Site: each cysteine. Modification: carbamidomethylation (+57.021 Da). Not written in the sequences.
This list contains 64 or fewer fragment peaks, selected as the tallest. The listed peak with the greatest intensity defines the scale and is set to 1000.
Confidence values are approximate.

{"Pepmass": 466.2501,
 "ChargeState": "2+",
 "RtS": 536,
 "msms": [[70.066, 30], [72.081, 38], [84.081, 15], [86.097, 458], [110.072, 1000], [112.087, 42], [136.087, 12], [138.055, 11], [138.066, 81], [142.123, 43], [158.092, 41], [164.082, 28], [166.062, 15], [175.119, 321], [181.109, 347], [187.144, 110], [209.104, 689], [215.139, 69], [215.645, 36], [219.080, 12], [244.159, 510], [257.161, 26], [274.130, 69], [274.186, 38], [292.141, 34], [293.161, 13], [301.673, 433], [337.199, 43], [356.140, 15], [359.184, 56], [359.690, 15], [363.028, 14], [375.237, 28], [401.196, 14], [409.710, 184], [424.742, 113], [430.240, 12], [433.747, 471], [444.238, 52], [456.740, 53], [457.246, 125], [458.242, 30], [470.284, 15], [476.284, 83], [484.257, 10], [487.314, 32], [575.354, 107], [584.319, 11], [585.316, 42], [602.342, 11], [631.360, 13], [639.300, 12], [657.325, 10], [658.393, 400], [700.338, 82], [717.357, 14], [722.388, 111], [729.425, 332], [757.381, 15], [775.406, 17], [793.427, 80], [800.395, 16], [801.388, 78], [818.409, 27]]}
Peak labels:
* 175.119 = y1
* 274.186 = y2
* 487.314 = y4
* 244.159 = y4^2
* 602.342 = y5
* 301.673 = y5^2
* 717.357 = y6
* 359.184 = y6^2
* 818.409 = y7
* 409.710 = y7^2
* 215.139 = b2
* 757.381 = b7
* 158.092 = y1-17
* 257.161 = y2-17
* 470.284 = y4-17
* 584.319 = y5-18
* 585.316 = y5-17
* 293.161 = y5-17^2
* 700.338 = y6-17
* 800.395 = y7-18
* 801.388 = y7-17
* 401.196 = y7-17^2
* 187.144 = a2
* 457.246 = parent-18^2
* 72.081 = imm(V)
* 86.097 = imm(L/I)
* 112.087 = imm(R-17)
First choice: ITDDGRVR, probability 0.99
PTMs: none; Chemical formula: C37H66N14O14; Calculated monoisotopic mass: 930.4883 Da; Mass error: -2.8 ppm; Explained intensity: 39%; Backbone bonds with an ion: 6 of 7; Protein: Phosphoglycerate kinase (pgk, Q0RH06); Taxon: Frankia alni; Observed mass: 930.486 Da

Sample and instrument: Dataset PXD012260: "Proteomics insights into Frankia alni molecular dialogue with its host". Taxon: Frankia alni ACN14a. Conditions of this sample: strain: ACN14a. Proteolysis was carried out with trypsin. Spectra were acquired on Q Exactive.